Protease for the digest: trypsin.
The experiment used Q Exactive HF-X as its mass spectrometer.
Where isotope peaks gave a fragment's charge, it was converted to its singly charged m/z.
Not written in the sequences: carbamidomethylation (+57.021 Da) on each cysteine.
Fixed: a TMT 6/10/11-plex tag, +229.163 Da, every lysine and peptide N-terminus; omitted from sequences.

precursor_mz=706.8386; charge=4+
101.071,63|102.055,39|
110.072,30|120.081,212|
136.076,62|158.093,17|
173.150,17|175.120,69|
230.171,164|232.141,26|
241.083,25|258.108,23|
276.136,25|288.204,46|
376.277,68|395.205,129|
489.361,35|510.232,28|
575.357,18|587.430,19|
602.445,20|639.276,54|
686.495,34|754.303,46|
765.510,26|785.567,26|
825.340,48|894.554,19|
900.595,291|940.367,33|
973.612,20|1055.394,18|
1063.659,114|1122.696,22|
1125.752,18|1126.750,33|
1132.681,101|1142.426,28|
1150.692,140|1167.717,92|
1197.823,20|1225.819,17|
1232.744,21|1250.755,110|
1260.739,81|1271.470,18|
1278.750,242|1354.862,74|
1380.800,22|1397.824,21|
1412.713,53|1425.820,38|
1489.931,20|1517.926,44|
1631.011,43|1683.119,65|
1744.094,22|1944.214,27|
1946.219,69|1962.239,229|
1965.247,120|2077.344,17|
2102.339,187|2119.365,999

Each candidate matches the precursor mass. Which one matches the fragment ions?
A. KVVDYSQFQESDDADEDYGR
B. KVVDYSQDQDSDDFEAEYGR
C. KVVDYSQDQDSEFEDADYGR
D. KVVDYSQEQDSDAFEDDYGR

KVVDYSQFQESDDADEDYGR, listed as A. Matches among the b and y ions: 19 for A, 10 for B, 12 for C and 12 for D.

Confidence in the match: 0.99
Peak annotations: y1+ (175.120), y2+ (232.141), y3+ (395.205), y4+ (510.232), y5+ (639.276), y6+ (754.303), y7+ (825.340), y8+ (940.367), y9+ (1055.394), y10+ (1142.426), y11+ (1271.470), b1+ (587.430), b2+ (686.495), b3+ (785.567), b4+ (900.595), b5+ (1063.659), b6+ (1150.692), b7+ (1278.750), b8+ (1425.820), y1-NH3+ (158.093), b6-H2O+ (1132.681), b7-H2O+ (1260.739), a6+ (1122.696), a7+ (1250.755), a8+ (1397.824), imm. Q (101.071), imm. E (102.055), imm. F (120.081), imm. Y (136.076), intact tag (230.171)